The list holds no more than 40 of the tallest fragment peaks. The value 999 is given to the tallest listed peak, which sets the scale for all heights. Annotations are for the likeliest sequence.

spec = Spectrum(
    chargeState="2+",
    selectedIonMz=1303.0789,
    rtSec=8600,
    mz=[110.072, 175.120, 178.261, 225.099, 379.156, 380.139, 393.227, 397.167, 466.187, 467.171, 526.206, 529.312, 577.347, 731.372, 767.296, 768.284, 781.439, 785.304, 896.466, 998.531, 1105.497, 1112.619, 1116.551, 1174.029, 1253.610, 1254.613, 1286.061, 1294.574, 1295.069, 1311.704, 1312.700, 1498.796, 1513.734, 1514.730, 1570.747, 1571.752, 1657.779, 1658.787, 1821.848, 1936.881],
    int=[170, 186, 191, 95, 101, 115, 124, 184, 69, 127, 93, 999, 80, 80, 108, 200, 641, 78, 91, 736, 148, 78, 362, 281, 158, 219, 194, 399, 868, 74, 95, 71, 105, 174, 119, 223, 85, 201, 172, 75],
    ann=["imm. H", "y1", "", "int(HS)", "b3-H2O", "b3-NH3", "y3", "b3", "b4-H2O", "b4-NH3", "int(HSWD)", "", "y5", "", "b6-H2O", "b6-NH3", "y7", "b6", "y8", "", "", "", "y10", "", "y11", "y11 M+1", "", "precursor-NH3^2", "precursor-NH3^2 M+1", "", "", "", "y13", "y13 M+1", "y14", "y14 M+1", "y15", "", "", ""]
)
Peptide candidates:
  QMHSWDYSGPYHGYDGFAIFAR [99%]
Molecular formula: C121H157N31O33S | Error: +5.8 ppm | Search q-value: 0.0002

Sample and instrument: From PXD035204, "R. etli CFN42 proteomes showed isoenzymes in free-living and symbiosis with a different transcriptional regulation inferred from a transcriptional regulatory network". Source organism: Rhizobium etli CFN 42. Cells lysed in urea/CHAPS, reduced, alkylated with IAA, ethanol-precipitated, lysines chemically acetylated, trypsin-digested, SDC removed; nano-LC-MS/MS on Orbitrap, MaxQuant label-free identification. Sample details: strain: CFN42; material: bacteroids from root nodules; setting: symbiosis with Phaseolus vulgaris; time: 18 days post-inoculation. The peptides result from digestion with trypsin. Spectra from LTQ, fragmentation method HCD.